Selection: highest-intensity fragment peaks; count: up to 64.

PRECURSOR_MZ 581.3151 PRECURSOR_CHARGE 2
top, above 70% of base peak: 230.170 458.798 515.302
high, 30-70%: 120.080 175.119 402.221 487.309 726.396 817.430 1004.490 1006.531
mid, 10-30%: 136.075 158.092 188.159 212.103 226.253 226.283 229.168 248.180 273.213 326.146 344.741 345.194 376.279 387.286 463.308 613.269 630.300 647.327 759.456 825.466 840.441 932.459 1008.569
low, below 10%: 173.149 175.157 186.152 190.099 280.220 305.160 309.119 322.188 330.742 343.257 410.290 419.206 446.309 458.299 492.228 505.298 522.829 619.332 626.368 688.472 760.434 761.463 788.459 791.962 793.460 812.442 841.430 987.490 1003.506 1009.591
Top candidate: (+229.16)-DGLPNNFR (confident, 99%)
Modified residues: a TMT 6/10/11-plex tag on the N-terminus
Calculated monoisotopic mass: 1160.6141 Da
Matched intensity: 49%
Observed mass: 1160.616 Da
Stretches of unproven order: P4-N5
Fragment annotation: 120.080: immonium F | 158.092: y1-NH3 | 175.119: y1 | 230.170: whole tag | 305.160: y2-NH3 | 322.188: y2 | 326.146: PNN internal | 345.194: b1 | 402.221: b2 | 419.206: y3-NH3 | 487.309: a3 | 515.302: b3 | 630.300: y5-NH3 | 647.327: y5 | 726.396: b5 | 812.442: a6 | 817.430: y7 | 840.441: b6

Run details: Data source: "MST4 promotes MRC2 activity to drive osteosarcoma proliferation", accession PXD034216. Sample origin: Homo sapiens. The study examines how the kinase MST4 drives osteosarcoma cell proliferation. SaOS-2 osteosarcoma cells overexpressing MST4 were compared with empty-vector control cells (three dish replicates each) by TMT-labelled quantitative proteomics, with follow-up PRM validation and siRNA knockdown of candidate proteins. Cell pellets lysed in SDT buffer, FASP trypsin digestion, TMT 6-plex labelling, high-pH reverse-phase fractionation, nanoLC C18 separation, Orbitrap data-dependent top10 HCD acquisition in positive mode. Sample conditions: strain: SaOS-2; material: osteosarcoma cells; tmt mix: MST4 overexpression and empty vector control, three replicates each. Enzyme used for proteolysis: trypsin. Instrument: Orbitrap Fusion; fragmentation: HCD.